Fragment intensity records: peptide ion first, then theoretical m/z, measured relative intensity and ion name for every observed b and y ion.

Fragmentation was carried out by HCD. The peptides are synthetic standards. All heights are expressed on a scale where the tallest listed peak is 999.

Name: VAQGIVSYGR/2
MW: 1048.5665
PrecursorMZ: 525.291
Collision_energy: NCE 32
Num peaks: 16
171.1128 240 b_2
175.1190 40 y_1
232.1404 60 y_2
291.1557 30 y_5++
299.1714 180 b_3
356.1928 120 b_4
395.2037 120 y_3
440.2378 60 y_8++
469.2769 50 b_5
475.7563 20 y_9++
482.2358 549 y_4
581.3042 819 y_5
694.3882 190 y_6
751.4097 999 y_7
879.4683 310 y_8
950.5054 140 y_9

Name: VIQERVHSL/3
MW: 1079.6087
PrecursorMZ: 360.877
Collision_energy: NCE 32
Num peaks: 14
110.0706 999 immonium H
132.1019 340 y_1
213.1598 60 b_2
219.1339 490 y_2
313.6847 20 b_5++
356.1928 160 y_3
434.7354 370 y_7++
455.2613 30 y_4
491.2774 180 y_8++
611.3624 130 y_5
626.3621 280 b_5
725.4304 30 b_6
740.4050 500 y_6
868.4636 669 y_7

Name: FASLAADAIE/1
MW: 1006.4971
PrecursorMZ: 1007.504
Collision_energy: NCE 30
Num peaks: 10
219.1128 683 b_2
261.1445 253 y_2
306.1448 999 b_3
419.2289 367 b_4
490.2660 645 b_5
518.2457 164 y_5
561.3031 354 b_6
589.2828 215 y_6
676.3301 961 b_7
747.3672 607 b_8

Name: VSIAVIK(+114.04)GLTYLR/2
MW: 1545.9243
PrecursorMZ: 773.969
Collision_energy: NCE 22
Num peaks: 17
175.1190 200 y_1
288.2030 170 y_2
371.2289 480 b_4
451.2664 250 y_3
470.2973 350 b_5
552.3140 350 y_4
583.3813 210 b_6
588.8586 160 y_9++
624.3771 280 y_10++
680.9192 420 y_11++
722.4196 999 y_6
825.5193 539 b_7
964.5574 569 y_7
995.6248 160 b_9
1077.6415 889 y_8
1096.6725 180 b_10
1176.7100 460 y_9

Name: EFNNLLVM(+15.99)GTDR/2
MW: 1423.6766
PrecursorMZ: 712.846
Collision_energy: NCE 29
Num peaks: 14
175.1190 130 y_1
277.1183 90 b_2
290.1459 50 y_2
391.1612 30 b_3
448.2150 310 y_4
505.2041 90 b_4
595.2504 549 y_5
618.2882 150 b_5
694.3188 919 y_6
731.3723 20 b_6
807.4029 999 y_7
920.4870 260 y_8
1034.5299 180 y_9
1148.5729 160 y_10

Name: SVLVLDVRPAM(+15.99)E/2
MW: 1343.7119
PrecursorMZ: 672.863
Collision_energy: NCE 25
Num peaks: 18
148.0604 10 y_1
187.1077 430 b_2
295.0958 50 y_2
300.1918 999 b_3
399.2602 450 b_4
463.1857 240 y_4
473.7368 40 y_8++
512.3442 70 b_5
523.2710 30 y_9++
579.8130 80 y_10++
619.2868 150 y_5
627.3712 30 b_6
718.3552 170 y_6
833.3822 340 y_7
882.5407 120 b_8
946.4662 500 y_8
1045.5347 180 y_9
1158.6188 90 y_10

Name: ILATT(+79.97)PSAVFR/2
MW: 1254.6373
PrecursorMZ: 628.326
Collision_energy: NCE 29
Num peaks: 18
175.1190 50 y_1
227.1754 529 b_2
298.2125 130 b_3
322.1874 60 y_2
338.6925 40 y_6++
399.2602 40 b_4
421.2558 60 y_3
429.1995 10 y_7++
479.7233 60 y_8++
492.2929 50 y_4
515.2419 160 y_9++
571.7839 90 y_10++
579.3250 80 y_5
676.3777 999 y_6
857.3917 60 y_7
958.4394 190 y_8
1029.4764 470 y_9
1142.5605 40 y_10

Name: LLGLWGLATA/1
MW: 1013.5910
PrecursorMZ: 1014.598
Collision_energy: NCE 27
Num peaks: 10
227.1754 90 b_2
284.1969 360 b_3
397.2809 400 b_4
583.3602 529 b_5
618.3246 559 y_6
640.3817 999 b_6
753.4658 699 b_7
788.4301 100 y_8
824.5029 789 b_8
925.5505 290 b_9

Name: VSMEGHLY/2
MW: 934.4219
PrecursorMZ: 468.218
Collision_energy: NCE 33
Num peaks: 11
182.0812 390 y_1
187.1077 559 b_2
295.1652 80 y_2
375.1680 60 y_6++
432.2242 380 y_3
489.2456 390 y_4
618.2882 500 y_5
641.2712 60 b_6
749.3287 490 y_6
754.3552 20 b_7
836.3607 999 y_7

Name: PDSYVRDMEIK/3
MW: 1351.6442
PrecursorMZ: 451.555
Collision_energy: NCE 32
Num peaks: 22
147.1128 999 y_1
213.0870 310 b_2
260.1969 809 y_2
300.1190 130 b_3
359.6796 10 b_6++
417.1931 360 b_7++
445.7419 40 y_7++
463.1823 20 b_4
482.7133 70 b_8++
520.2800 100 y_4
527.2735 90 y_8++
547.2346 180 b_9++
570.7896 539 y_9++
628.3030 999 y_10++
635.3069 50 y_5
718.3519 40 b_6
791.4080 50 y_6
833.3788 70 b_7
890.4764 90 y_7
964.4193 90 b_8
1053.5398 30 y_8
1093.4619 260 b_9

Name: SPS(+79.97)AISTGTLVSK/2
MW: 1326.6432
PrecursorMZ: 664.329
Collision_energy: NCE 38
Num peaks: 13
147.1128 330 y_1
185.0921 220 b_2
234.1448 999 y_2
333.2133 420 y_3
352.0904 80 b_3
423.1275 50 b_4
446.2973 230 y_4
547.3450 80 y_5
604.3665 280 y_6
705.4141 310 y_7
792.4462 919 y_8
905.5302 390 y_9
976.5673 270 y_10